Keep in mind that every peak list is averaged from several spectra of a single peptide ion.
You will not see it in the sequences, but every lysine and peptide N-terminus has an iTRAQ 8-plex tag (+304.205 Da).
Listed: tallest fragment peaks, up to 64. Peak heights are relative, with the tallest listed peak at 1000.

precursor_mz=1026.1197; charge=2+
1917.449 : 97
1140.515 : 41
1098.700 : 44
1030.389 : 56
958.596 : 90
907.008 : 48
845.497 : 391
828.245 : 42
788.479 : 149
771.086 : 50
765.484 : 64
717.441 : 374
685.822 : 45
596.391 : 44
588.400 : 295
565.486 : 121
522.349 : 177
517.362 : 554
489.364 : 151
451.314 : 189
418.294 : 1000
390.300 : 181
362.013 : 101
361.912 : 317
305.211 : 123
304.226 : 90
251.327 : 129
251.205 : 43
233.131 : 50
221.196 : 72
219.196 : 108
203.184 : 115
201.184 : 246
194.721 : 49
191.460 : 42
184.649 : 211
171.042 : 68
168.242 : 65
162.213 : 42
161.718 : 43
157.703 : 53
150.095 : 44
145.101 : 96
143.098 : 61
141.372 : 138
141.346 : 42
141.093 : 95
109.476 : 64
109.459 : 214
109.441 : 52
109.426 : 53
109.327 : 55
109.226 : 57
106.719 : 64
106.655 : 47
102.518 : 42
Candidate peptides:
1. LVAEAGIGTVASGVAK (confident)
Theoretical neutral mass: 2050.2248 Da
Cleavages seen: 10 of 15
Protein match: Ferredoxin-dependent glutamate synthase 1, chloroplastic/mitochondrial (GLU1, Q9ZNZ7)
Location: 1135-1150
Stretches of unproven order: G8-A11, S12-V14
Annotated peaks: 305.211 [cleaved tag] | 390.300 [a1] | 418.294 [b1] | 451.314 [y1] | 489.364 [a2] | 517.362 [b2] | 522.349 [y2] | 588.400 [b3] | 717.441 [b4] | 765.484 [y5] | 788.479 [b5] | 845.497 [b6] | 958.596 [b7]

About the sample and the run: The sample comes from Arabidopsis thaliana. Fragmentation by HCD.